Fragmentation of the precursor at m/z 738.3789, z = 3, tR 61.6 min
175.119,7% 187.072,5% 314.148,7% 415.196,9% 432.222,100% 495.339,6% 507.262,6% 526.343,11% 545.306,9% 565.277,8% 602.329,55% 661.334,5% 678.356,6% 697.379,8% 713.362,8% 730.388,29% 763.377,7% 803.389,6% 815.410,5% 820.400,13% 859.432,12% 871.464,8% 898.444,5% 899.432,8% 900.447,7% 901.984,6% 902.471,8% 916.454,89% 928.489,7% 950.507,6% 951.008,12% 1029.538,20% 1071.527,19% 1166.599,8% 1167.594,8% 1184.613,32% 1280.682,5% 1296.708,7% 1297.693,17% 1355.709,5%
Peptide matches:
- GAQGPPGPTGPPGLIGEQGIP(+15.99)GSR | moderate
Peak labels: y1 (175.119) | internal GE (187.072) | b4 (314.148) | y4-NH3 (415.196) | y4 (432.222) | internal PPGPTG (507.262) | y5 (545.306) | b7 (565.277) | y6 (602.329) | y14²⁺ (697.379) | y7-NH3 (713.362) | y7 (730.388) | b9 (763.377) | b10 (820.400) | y8 (859.432) | y9-H2O (898.444) | y19²⁺ (901.984) | y9 (916.454) | y20²⁺ (950.507) | y20²⁺ iso1 (951.008) | y10 (1029.538) | b13 (1071.527) | b14-H2O (1166.599) | b14-NH3 (1167.594) | b14 (1184.613) | y13 (1296.708) | b15 (1297.693)

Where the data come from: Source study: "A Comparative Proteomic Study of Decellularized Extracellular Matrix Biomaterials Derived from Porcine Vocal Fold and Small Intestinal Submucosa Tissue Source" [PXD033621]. Species sampled: Sus scrofa. Vocal fold dECM made by NaCl lysis, nuclease and isopropanol washes, then cryomilling. Lysates run as a single stacking gel band, reduced with DTT, alkylated with iodoacetic acid, trypsin digested. Nano-LC C18 3 h gradient, Orbitrap Fusion, HCD top speed. Recorded for this sample: material: vocal fold; treatment: decellularized. Digest: trypsin. The mass spectrometer was Orbitrap Fusion.